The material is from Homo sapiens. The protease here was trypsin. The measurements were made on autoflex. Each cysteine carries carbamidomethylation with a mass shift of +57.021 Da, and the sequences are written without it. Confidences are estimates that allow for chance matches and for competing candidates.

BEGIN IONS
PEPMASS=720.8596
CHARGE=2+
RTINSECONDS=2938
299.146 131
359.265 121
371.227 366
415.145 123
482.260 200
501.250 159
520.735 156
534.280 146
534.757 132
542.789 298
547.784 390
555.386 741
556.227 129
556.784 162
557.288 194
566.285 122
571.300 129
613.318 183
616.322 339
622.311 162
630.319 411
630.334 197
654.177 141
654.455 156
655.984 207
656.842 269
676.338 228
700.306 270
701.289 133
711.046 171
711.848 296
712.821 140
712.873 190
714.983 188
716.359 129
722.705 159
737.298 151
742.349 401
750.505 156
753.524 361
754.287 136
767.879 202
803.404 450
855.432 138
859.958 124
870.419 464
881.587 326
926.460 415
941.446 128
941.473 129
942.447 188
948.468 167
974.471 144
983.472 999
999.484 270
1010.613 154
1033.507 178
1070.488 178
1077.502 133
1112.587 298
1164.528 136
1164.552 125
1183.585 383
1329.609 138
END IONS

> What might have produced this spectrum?
EKLEAYQHLFY
Match confidence: 0.99

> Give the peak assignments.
{"371.227": "b3", "482.260": "b4-H2O", "547.784": "b9-H2O^2", "556.784": "b9^2", "557.288": "b9^2+i", "571.300": "b5", "630.319": "b10^2", "711.848": "parent-H2O^2", "716.359": "b6-H2O", "870.419": "y6", "941.446": "y7", "999.484": "b8", "1070.488": "y8", "1112.587": "b9", "1183.585": "y9"}

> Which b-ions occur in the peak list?
b3, b5, b8, b9 and b10.

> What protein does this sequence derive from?
Ras GTPase-activating-like protein IQGAP1 (IQGAP1, P46940), residues 967 to 977.

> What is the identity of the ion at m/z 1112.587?
At m/z 1112.587: b9, corresponding to the first 9 residues (EKLEAYQHL), charge 1+.

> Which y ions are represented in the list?
y6, y7, y8 and y9.